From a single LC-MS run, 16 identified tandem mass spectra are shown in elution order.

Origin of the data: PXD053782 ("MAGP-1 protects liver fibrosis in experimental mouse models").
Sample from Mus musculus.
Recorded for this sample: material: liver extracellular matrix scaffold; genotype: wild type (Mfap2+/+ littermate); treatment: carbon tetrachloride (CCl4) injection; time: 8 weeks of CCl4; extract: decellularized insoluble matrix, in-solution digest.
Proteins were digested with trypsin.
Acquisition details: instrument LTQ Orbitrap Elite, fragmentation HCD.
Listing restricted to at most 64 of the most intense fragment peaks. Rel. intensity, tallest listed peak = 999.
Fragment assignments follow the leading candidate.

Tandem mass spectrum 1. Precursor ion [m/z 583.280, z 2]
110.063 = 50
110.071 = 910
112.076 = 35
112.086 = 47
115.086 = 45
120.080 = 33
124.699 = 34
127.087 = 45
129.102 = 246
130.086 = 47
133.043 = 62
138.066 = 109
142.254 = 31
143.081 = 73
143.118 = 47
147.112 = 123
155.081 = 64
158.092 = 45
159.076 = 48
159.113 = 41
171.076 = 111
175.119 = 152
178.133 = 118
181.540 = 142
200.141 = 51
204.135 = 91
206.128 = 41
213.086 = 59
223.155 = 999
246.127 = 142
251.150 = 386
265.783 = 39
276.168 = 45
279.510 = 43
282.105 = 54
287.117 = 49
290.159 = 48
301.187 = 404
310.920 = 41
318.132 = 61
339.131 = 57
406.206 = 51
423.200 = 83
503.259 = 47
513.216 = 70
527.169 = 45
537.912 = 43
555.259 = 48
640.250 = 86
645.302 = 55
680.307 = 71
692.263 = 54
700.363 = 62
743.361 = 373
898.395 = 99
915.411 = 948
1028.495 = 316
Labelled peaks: {"223.155": "a(2)", "915.411": "y(8)", "110.071": "H immonium", "251.150": "b(2)", "743.361": "y(6)", "1028.495": "y(9)", "175.119": "y(1)", "640.250": "b(6)", "423.200": "b(4)", "133.043": "C(cam) immonium", "290.159": "b(3)-H2O", "112.086": "R-NH3 immonium", "276.168": "y(2)", "158.092": "y(1)-NH3"}
Putative peptide: HIGDGC[Carbamidomethyl]HLTR (0.99)
Mods: carbamidomethylation on C6
Bonds covered: 6 of 9
From protein: Thiol S-methyltransferase TMT1B (Tmt1b, Q9DD20)
Protein positions: 197-206
Neutral mass: 1164.545 Da

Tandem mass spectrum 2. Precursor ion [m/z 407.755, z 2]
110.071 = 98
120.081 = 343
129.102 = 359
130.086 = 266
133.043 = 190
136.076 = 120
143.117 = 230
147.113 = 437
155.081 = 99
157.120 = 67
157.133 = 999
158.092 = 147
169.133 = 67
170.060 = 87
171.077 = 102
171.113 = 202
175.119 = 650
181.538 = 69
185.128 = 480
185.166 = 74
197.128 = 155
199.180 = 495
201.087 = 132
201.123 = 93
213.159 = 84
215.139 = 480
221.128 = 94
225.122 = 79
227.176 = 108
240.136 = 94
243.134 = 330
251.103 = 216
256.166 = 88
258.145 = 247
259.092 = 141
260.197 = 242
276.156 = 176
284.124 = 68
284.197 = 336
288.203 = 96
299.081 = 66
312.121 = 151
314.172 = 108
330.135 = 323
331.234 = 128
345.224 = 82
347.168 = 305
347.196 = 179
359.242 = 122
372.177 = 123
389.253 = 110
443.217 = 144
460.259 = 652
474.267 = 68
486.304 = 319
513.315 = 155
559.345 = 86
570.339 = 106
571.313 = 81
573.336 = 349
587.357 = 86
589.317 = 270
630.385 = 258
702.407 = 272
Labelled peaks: {"157.133": "a(2)", "185.128": "b(2)", "147.113": "y(1)", "129.102": "y(1)-H2O", "284.197": "int(LAV)", "130.086": "y(1)-NH3", "630.385": "y(6)", "258.145": "y(2)-H2O", "347.196": "y(3)", "276.156": "y(2)", "314.172": "int(LAE)", "256.166": "b(3)", "559.345": "y(5)"}
Putative peptide: ALAVLAEK (0.95)
Mods: none
Bonds covered: 5 of 7
From protein: GRIP and coiled-coil domain-containing protein 1 (Gcc1, Q9D4H2)
Protein positions: 592-599
Neutral mass: 813.495 Da

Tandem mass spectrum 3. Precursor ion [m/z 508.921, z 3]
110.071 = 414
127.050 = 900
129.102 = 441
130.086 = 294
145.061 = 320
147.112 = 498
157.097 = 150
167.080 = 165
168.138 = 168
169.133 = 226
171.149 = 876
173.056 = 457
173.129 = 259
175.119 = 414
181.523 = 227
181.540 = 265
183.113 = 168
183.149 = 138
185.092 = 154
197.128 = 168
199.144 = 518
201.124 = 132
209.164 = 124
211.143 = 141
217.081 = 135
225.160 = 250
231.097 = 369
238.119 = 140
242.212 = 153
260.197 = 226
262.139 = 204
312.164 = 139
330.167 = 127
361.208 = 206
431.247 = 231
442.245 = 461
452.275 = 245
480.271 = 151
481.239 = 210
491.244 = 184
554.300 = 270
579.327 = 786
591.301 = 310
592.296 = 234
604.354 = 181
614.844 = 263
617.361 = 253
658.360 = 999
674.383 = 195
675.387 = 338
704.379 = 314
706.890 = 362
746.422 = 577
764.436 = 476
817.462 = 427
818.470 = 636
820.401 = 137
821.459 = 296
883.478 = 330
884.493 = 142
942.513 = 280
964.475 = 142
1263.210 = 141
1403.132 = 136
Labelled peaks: {"658.360": "y(6)-NH3", "746.422": "y(7)", "147.112": "y(1)", "442.245": "y(8)^2+", "173.056": "b(2)", "129.102": "y(1)-H2O", "110.071": "H immonium", "675.387": "y(6)", "883.478": "y(8)", "145.061": "a(2)", "130.086": "y(1)-NH3", "260.197": "y(2)", "604.354": "y(5)"}
Putative peptide: GDEGSPVHAAAC[Carbamidomethyl]LLK (0.99)
Mods: carbamidomethylation on C12
Bonds covered: 7 of 14
From protein: Papilin (Papln, Q9EPX2)
Protein positions: 453-467
Neutral mass: 1523.741 Da

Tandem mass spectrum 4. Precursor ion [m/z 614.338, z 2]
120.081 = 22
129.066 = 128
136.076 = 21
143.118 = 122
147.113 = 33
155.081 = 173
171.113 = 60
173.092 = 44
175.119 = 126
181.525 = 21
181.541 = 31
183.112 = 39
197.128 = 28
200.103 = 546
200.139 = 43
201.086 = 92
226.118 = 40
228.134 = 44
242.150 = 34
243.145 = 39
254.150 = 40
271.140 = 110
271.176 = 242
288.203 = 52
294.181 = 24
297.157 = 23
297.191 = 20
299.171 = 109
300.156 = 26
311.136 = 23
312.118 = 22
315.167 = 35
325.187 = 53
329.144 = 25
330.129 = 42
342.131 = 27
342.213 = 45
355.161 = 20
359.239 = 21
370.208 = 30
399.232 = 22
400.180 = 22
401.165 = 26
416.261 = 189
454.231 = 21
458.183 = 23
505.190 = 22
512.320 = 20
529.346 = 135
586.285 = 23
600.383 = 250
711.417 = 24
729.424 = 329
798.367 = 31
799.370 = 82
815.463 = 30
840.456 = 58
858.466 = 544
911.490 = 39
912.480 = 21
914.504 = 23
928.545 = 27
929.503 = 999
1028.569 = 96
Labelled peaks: {"929.503": "y(9)", "200.103": "b(3)", "858.466": "y(8)", "729.424": "y(7)", "600.383": "y(6)", "271.176": "y(2)-NH3", "416.261": "y(4)", "529.346": "y(5)", "129.066": "b(2)", "175.119": "y(1)", "143.118": "int(AV-CO)", "299.171": "b(4)", "1028.569": "y(10)", "201.086": "int(AE)", "171.113": "int(AV)", "840.456": "y(8)-H2O", "288.203": "y(2)", "342.213": "y(3)-NH3", "173.092": "int(AE-CO)", "228.134": "int(GAV)", "330.129": "int(AEE)", "911.490": "y(9)-H2O", "242.150": "int(AVA)", "370.208": "b(5)", "401.165": "int(AEEA)", "300.156": "int(VAE)", "711.417": "y(7)-H2O", "312.118": "int(AEE-H2O)", "399.232": "y(4)-NH3", "912.480": "y(9)-NH3", "359.239": "y(3)", "512.320": "y(5)-NH3"}
Putative peptide: AGAVAEEALGAIR (0.99)
Mods: none
Bonds covered: 11 of 12
From protein: Phosphatidylcholine translocator ABCB4 (Abcb4, P21440)
Protein positions: 249-261
Neutral mass: 1226.661 Da

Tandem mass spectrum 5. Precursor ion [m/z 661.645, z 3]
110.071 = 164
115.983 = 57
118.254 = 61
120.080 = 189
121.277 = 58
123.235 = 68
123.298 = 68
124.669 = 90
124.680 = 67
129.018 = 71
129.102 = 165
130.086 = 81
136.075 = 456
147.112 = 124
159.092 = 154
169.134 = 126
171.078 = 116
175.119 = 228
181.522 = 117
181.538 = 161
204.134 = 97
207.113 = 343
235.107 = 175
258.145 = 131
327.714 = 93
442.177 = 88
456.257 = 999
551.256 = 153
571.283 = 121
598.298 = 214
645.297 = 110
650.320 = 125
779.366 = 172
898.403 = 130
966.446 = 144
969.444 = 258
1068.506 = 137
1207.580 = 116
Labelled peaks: {"456.257": "y(4)", "969.444": "b(9)", "175.119": "y(1)", "120.080": "F immonium", "110.071": "H immonium", "551.256": "b(5)", "1068.506": "b(10)", "898.403": "y(8)-NH3", "650.320": "b(6)", "571.283": "y(5)"}
Putative peptide: DQGLHVDFGVENTDPSPR (0.90)
Mods: none
Bonds covered: 7 of 17
From protein: Guanine nucleotide exchange protein SMCR8 (Smcr8, Q3UMB5)
Protein positions: 621-638
Neutral mass: 1981.913 Da

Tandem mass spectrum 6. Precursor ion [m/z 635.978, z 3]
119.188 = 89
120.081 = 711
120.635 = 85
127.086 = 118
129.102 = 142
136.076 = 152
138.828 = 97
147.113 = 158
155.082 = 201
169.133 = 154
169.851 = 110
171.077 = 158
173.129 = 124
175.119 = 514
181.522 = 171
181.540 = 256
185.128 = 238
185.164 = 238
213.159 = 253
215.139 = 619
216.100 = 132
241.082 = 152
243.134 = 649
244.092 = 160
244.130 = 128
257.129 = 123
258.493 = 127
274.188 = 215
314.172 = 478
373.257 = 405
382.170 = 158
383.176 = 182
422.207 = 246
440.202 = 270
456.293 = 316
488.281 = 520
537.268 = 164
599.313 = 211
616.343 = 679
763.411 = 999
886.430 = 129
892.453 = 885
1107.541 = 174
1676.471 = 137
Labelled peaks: {"763.411": "y(6)", "892.453": "y(7)", "120.081": "F immonium", "616.343": "y(5)", "243.134": "b(2)", "215.139": "a(2)", "488.281": "y(4)", "175.119": "y(1)", "314.172": "b(3)", "373.257": "y(3)", "185.128": "int(AL)", "274.188": "y(2)", "599.313": "y(5)-NH3", "1107.541": "y(9)", "244.092": "int(EN)", "216.100": "int(SQ)"}
Putative peptide: LEALEENSQEFQDVVR (0.99)
Mods: none
Bonds covered: 10 of 15
From protein: Protein mono-ADP-ribosyltransferase PARP10 (Parp10, Q8CIE4)
Protein positions: 769-784
Neutral mass: 1904.912 Da

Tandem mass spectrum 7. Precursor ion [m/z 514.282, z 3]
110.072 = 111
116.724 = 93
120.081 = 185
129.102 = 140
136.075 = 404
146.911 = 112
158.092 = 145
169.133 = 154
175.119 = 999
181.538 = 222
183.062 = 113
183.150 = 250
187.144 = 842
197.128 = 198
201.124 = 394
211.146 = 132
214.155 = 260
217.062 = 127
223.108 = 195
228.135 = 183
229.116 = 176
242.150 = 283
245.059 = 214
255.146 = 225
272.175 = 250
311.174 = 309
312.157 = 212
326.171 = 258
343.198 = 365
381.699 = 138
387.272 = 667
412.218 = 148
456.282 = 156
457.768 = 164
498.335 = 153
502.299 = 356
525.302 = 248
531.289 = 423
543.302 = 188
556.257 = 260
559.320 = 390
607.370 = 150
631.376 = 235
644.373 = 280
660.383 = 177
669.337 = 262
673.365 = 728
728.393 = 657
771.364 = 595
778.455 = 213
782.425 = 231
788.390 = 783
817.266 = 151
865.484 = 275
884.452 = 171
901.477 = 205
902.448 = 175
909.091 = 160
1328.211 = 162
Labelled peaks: {"175.119": "y(1)", "187.144": "a(2)", "788.390": "y(7)", "673.365": "y(6)", "387.272": "y(3)", "771.364": "y(7)-NH3", "201.124": "int(IS)", "559.320": "y(5)", "343.198": "b(3)", "502.299": "y(4)", "242.150": "int(LQ)", "214.155": "int(LQ-CO)", "326.171": "b(3)-NH3", "183.150": "int(PL-CO)", "525.302": "b(5)-H2O", "901.477": "y(8)", "197.128": "b(2)-H2O", "229.116": "int(LD)", "884.452": "y(8)-NH3", "456.282": "b(4)", "158.092": "y(1)-NH3", "211.146": "int(PL)"}
Putative peptide: TLQISPLDNGDLVR (0.99)
Mods: none
Bonds covered: 9 of 13
From protein: Tyrosine-protein phosphatase non-receptor type 6 (Ptpn6, P29351)
Protein positions: 394-407
Neutral mass: 1539.824 Da

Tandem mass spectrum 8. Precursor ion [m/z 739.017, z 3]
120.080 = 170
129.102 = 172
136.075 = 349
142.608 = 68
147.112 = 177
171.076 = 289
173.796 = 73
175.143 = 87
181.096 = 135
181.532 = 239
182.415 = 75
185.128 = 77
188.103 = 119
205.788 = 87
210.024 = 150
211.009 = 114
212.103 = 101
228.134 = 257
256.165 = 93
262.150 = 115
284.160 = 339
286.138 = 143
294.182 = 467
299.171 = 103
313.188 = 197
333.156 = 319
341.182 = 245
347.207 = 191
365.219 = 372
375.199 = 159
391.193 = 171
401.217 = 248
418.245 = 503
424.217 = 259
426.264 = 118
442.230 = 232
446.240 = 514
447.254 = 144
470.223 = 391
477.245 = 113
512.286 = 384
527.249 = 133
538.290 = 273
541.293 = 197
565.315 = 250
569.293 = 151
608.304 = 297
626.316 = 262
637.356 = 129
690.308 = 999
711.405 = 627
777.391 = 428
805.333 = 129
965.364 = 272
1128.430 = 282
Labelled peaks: {"690.308": "y(6)", "136.075": "Y immonium", "1128.430": "y(9)", "965.364": "y(8)", "391.193": "y(3)", "805.333": "y(7)", "426.264": "b(4)", "262.150": "y(2)", "185.128": "b(2)"}
Putative peptide: LAIQAYGASIVYC[Carbamidomethyl]DPSDESR (0.90)
Mods: carbamidomethylation on C13
Bonds covered: 8 of 19
From protein: Serine racemase (Srr, Q9QZX7)
Protein positions: 116-135
Neutral mass: 2214.029 Da

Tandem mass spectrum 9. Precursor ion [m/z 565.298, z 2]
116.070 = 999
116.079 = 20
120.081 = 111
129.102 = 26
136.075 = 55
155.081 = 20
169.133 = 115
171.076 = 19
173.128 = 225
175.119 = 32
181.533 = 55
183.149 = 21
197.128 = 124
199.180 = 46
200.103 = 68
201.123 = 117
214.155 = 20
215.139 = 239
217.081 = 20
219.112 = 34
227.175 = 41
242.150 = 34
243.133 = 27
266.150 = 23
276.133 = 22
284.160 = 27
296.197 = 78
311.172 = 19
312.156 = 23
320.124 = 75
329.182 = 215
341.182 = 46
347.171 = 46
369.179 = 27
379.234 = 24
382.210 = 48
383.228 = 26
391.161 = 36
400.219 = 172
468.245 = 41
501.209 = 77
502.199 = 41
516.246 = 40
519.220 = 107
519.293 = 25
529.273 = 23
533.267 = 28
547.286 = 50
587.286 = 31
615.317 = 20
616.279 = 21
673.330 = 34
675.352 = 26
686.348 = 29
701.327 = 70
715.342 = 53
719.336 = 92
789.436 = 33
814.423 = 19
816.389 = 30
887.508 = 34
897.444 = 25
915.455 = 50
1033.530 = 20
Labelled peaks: {"116.070": "y(1)", "215.139": "y(2)", "173.128": "a(2)", "329.182": "b(3)", "400.219": "b(4)", "197.128": "y(2)-H2O", "201.123": "b(2)", "120.081": "F immonium", "719.336": "b(7)", "296.197": "y(3)-H2O", "320.124": "int(FGD)", "701.327": "b(7)-H2O", "200.103": "int(QA)", "915.455": "b(9)", "547.286": "b(5)", "382.210": "b(4)-H2O", "347.171": "int(QAF)", "391.161": "int(AFGD)", "242.150": "int(IQ)", "219.112": "int(AF)", "587.286": "b(6)-NH3", "816.389": "b(8)", "369.179": "int(GDPV)", "897.444": "b(9)-H2O", "519.293": "a(5)", "312.156": "b(3)-NH3", "529.273": "b(5)-H2O", "276.133": "int(AFG)", "214.155": "int(IQ-CO)", "311.172": "b(3)-H2O"}
Putative peptide: SIQAFGDPVVP (0.99)
Mods: none
Bonds covered: 8 of 10
From protein: Glucokinase regulatory protein (Gckr, Q91X44)
Protein positions: 613-623
Neutral mass: 1128.581 Da

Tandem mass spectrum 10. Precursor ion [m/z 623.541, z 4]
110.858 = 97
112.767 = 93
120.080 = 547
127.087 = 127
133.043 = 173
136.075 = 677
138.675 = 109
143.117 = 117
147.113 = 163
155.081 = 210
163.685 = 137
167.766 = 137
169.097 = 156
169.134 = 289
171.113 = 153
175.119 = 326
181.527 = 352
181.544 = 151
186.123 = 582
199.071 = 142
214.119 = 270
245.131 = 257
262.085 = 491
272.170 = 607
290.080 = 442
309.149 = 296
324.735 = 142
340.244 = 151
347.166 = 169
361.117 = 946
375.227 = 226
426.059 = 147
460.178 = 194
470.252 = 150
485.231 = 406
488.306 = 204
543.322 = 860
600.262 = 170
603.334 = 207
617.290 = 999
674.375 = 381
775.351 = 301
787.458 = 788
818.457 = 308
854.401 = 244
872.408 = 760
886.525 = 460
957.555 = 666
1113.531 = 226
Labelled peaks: {"617.290": "y(5)", "872.408": "y(8)", "186.123": "a(2)", "120.080": "F immonium", "485.231": "y(9)^2+", "175.119": "y(1)", "775.351": "y(7)", "309.149": "y(5)^2+", "214.119": "b(2)", "854.401": "y(8)-H2O", "1113.531": "y(11)", "600.262": "y(5)-NH3"}
Putative peptide: NVMSAFGLTDDQVSGPPSAPTEDR (0.90)
Mods: none
Bonds covered: 7 of 23
From protein: TFG protein (Tfg, Q9Z1A1)
Protein positions: 181-204
Neutral mass: 2490.135 Da
Likely co-fragmented peptide: C[Carbamidomethyl]EAVIADILDK (2+), giving y(1) 147.113, b(2) 290.080, b(3) 361.117, y(3) 375.227, y(4) 488.306, y(5) 603.334, y(6) 674.375, y(7) 787.458, y(8) 886.525

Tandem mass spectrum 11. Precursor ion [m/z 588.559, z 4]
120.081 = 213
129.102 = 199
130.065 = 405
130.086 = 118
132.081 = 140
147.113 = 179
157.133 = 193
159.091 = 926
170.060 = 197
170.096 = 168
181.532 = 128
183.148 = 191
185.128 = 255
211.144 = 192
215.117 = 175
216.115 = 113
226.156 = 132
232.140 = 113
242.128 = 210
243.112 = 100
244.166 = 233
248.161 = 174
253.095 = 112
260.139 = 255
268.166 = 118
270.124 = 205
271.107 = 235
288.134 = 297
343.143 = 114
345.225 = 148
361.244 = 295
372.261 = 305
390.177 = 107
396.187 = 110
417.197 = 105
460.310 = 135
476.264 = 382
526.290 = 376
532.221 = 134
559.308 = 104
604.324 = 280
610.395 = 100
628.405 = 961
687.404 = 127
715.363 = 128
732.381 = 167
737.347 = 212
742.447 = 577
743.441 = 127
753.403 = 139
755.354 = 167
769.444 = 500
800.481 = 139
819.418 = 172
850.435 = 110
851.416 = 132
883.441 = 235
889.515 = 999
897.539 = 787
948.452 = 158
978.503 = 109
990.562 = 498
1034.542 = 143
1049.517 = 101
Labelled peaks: {"476.264": "y(4)", "604.324": "y(5)", "185.128": "b(2)", "157.133": "a(2)", "215.117": "y(2)-NH3", "819.418": "y(7)", "732.381": "y(6)", "948.452": "y(8)", "345.225": "y(3)", "1034.542": "b(9)", "715.363": "y(6)-NH3", "232.140": "y(2)"}
Putative peptide: IAEITHLQQQLQESQQMLGR (0.90)
Mods: none
Bonds covered: 9 of 19
From protein: Intersectin-1 (Itsn1, Q9Z0R4)
Protein positions: 520-539
Neutral mass: 2350.207 Da

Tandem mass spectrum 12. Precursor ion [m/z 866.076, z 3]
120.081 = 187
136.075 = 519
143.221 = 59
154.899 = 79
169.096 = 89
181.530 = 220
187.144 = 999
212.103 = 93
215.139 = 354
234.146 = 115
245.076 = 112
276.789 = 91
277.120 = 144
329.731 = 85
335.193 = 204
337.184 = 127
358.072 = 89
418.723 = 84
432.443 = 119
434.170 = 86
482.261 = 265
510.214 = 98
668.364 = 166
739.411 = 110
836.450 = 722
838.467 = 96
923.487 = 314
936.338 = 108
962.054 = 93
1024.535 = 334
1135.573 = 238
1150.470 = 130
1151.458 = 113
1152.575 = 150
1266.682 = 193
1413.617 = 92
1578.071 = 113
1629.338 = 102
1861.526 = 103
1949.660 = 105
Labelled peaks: {"187.144": "a(2)", "836.450": "y(8)", "136.075": "Y immonium", "215.139": "b(2)", "1024.535": "y(10)", "923.487": "y(9)", "482.261": "y(4)", "1135.573": "y(11)-NH3", "335.193": "y(3)", "120.081": "F immonium", "668.364": "y(6)", "277.120": "int(FE)", "1150.470": "b(10)-H2O", "234.146": "y(2)", "1151.458": "b(10)-NH3", "245.076": "int(ED)", "739.411": "y(7)", "169.096": "int(PA)", "434.170": "int(SMNT)"}
Putative peptide: TIEDFESMNTYLQTSPASVFTSK (0.90)
Mods: none
Bonds covered: 9 of 22
From protein: Arylamine N-acetyltransferase 2 (Nat2, P50295)
Protein positions: 198-220
Neutral mass: 2595.206 Da

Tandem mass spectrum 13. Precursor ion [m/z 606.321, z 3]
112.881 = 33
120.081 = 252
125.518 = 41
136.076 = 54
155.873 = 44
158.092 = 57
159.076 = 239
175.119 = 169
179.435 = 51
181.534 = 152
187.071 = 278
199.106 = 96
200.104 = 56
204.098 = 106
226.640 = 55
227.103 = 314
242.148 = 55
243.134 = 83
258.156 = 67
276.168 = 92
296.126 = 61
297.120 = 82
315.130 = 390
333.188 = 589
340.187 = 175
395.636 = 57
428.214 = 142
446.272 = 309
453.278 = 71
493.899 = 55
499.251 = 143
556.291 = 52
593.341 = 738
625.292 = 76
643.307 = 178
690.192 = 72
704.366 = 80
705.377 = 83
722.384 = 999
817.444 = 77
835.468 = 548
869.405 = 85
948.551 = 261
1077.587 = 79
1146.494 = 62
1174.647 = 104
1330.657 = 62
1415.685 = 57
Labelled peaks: {"722.384": "y(6)", "593.341": "y(5)", "333.188": "y(3)", "835.468": "y(7)", "315.130": "b(3)", "227.103": "int(PE)", "446.272": "y(4)", "187.071": "b(2)", "948.551": "y(8)", "120.081": "F immonium", "159.076": "a(2)", "643.307": "b(7)", "340.187": "int(PEL)", "175.119": "y(1)", "499.251": "b(5)", "428.214": "b(4)", "1174.647": "y(10)", "199.106": "int(PE-CO)", "276.168": "y(2)", "869.405": "b(9)", "243.134": "int(EL)", "297.120": "b(3)-H2O", "1077.587": "y(9)", "625.292": "b(7)-H2O", "258.156": "y(2)-H2O", "158.092": "y(1)-NH3", "200.104": "int(AQ)", "242.148": "int(QL)"}
Putative peptide: DAQLAGSPELLEFLGTR (0.99)
Mods: none
Bonds covered: 14 of 16
From protein: HCLS1-binding protein 3 (Hs1bp3, Q3TC93)
Protein positions: 122-138
Neutral mass: 1815.941 Da

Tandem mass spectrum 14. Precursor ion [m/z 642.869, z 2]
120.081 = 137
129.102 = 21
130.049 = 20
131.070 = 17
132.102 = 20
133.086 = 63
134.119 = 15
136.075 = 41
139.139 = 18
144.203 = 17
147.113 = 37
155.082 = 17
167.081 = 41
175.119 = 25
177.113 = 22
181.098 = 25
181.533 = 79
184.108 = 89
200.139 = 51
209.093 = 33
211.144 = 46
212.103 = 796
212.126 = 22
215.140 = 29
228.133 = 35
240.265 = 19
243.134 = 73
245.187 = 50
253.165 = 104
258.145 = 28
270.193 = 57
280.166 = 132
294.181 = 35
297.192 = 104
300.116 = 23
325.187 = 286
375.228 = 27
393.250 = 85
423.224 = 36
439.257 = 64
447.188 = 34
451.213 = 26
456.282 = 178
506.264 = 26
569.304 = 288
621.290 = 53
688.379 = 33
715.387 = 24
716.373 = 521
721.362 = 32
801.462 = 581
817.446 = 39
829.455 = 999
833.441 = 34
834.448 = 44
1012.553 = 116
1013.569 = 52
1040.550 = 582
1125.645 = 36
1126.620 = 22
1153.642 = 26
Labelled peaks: {"829.455": "b(7)", "212.103": "int(PN)", "1040.550": "b(9)", "801.462": "a(7)", "716.373": "b(6)", "569.304": "b(5)", "325.187": "int(IPN)", "456.282": "y(4)", "120.081": "F immonium", "1012.553": "a(9)", "253.165": "b(2)-NH3", "184.108": "int(PN-CO)", "439.257": "y(4)-NH3", "270.193": "b(2)", "200.139": "int(NI-CO)", "245.187": "y(2)", "211.144": "int(IP)", "1125.645": "a(10)", "228.133": "int(NI)", "447.188": "int(PSDF)", "688.379": "a(6)", "1153.642": "b(10)", "300.116": "int(PSD)", "132.102": "y(1)"}
Putative peptide: IRPSDFIPNII (0.99)
Mods: none
Bonds covered: 6 of 10
From protein: Fibrinogen-like protein 1 (Fgl1, Q71KU9)
Protein positions: 304-314
Neutral mass: 1283.723 Da

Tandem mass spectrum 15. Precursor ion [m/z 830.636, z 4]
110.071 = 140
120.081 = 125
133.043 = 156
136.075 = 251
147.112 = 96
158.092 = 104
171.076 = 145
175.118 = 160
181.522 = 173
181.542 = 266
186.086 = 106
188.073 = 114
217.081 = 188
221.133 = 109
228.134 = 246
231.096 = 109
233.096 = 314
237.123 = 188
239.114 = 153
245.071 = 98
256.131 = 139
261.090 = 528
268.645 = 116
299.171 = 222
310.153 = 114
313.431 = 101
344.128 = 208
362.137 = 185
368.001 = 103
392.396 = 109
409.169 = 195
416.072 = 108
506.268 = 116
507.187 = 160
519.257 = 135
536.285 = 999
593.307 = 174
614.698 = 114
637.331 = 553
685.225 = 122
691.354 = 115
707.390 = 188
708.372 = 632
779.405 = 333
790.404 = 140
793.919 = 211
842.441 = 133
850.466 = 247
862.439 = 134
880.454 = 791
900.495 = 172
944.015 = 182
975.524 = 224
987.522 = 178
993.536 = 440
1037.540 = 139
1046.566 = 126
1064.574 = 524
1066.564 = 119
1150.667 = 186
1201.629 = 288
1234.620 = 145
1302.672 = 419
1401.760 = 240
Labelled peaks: {"536.285": "y(4)", "880.454": "y(8)", "708.372": "y(6)", "637.331": "y(5)", "261.090": "b(2)", "1064.574": "y(10)", "993.536": "y(9)", "1302.672": "y(12)", "779.405": "y(7)", "233.096": "a(2)", "1201.629": "y(11)", "136.075": "Y immonium", "850.466": "y(16)^2+", "228.134": "int(IN)", "1401.760": "y(13)", "975.524": "y(9)-H2O", "299.171": "int(INA)", "793.919": "y(15)^2+", "344.128": "b(3)-H2O", "217.081": "int(TD)", "362.137": "b(3)", "507.187": "b(4)-H2O", "175.118": "y(1)", "133.043": "C(cam) immonium", "239.114": "int(TH)", "110.071": "H immonium", "1037.540": "y(20)^2+", "519.257": "y(4)-NH3", "862.439": "y(8)-H2O", "1046.566": "y(10)-H2O", "685.225": "b(5)", "268.645": "y(4)^2+", "691.354": "y(6)-NH3", "310.153": "int(THA)", "231.096": "int(ET)", "186.086": "int(NA)", "158.092": "y(1)-NH3"}
Putative peptide: METYC[Carbamidomethyl]NSGSTDTSSVINAVTHALTAATPYTR (0.99)
Mods: carbamidomethylation on C5
Bonds covered: 17 of 30
From protein: D-beta-hydroxybutyrate dehydrogenase, mitochondrial (Bdh1, Q80XN0)
Protein positions: 284-314
Neutral mass: 3318.515 Da

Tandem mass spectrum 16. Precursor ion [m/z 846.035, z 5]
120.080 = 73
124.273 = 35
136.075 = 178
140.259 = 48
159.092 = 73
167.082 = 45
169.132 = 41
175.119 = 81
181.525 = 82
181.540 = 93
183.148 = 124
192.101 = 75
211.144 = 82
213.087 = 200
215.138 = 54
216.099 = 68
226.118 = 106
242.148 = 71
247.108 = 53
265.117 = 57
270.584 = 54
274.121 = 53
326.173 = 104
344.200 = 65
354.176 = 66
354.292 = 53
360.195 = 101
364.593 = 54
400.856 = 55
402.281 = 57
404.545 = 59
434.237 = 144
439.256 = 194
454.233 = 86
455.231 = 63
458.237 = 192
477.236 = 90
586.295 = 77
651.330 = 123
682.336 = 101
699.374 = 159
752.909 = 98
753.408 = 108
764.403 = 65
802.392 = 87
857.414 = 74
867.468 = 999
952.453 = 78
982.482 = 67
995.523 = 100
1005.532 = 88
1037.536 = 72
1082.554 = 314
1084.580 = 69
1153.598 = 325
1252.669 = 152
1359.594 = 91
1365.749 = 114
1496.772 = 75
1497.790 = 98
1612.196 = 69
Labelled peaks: {"867.468": "y(8)", "1153.598": "y(11)", "1082.554": "y(10)", "213.087": "int(DP)", "439.256": "int(PLLD)", "458.237": "y(4)", "136.075": "Y immonium", "699.374": "y(6)", "1252.669": "y(12)", "434.237": "y(8)^2+", "183.148": "int(PL-CO)", "1365.749": "y(13)", "226.118": "int(PQ)", "326.173": "int(LDP)", "360.195": "b(3)-H2O", "995.523": "y(9)", "211.144": "int(PL)", "175.119": "y(1)", "586.295": "y(5)", "1496.772": "y(14)", "857.414": "b(8)", "242.148": "int(IQ)", "216.099": "int(SQ)", "354.176": "int(AGPQ)", "344.200": "int(MLV)", "265.117": "b(2)", "215.138": "int(TL)", "247.108": "b(2)-H2O"}
Putative peptide: YTLSYTAGPQGSPLLDPDIQITGNNIMLVASQPALQGPER (0.90)
Mods: none
Bonds covered: 13 of 39
From protein: Basement membrane-specific heparan sulfate proteoglycan core protein (Hspg2, Q05793)
Protein positions: 1417-1456
Neutral mass: 4225.139 Da